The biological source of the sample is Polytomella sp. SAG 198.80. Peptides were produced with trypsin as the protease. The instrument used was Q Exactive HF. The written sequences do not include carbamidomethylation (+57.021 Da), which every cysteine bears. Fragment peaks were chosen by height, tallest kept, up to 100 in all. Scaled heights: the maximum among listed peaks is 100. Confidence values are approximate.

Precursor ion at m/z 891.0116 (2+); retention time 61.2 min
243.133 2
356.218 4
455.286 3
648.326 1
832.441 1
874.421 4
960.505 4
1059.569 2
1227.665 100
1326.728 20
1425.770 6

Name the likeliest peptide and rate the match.
ELLVVPAVQAIVESTGR
Match confidence: 99%
Other possibilities: none in contention

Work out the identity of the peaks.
{"243.133": "b2", "356.218": "b3", "455.286": "b4", "648.326": "y6", "832.441": "y8", "960.505": "y9", "1059.569": "y10", "1227.665": "y12", "1326.728": "y13"}

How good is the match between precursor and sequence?
m/z calculated: 891.0120. Resulting error: -0.5 ppm.

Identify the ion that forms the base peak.
The peak at m/z 1227.665 comes from y12, that is, the last 12 residues (PAVQAIVESTGR), charge 1+.

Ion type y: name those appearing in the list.
y6, y8, y9, y10, y12 and y13.

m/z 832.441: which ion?
The annotation at m/z 832.441 is y8, which stands for the last 8 residues (AIVESTGR), charge 1+.